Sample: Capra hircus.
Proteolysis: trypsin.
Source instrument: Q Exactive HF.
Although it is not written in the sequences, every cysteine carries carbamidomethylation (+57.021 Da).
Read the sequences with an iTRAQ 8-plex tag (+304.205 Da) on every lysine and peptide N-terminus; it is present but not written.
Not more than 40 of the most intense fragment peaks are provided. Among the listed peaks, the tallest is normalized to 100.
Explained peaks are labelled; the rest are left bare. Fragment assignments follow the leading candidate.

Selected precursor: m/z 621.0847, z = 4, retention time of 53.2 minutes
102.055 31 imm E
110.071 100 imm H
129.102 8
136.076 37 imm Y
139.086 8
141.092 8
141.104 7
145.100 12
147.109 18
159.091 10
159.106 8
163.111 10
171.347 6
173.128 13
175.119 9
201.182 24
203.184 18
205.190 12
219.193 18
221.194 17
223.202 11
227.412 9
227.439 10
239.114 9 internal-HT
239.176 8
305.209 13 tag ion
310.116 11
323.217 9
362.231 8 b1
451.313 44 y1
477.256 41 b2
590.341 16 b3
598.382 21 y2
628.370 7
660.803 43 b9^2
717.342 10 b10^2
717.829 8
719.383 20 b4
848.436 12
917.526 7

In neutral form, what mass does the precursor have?
That works out to 2480.310 Da: (m/z − 1.00728) × 4.

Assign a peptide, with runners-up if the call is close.
GDLEEYGHDLLHTVFK (almost certain)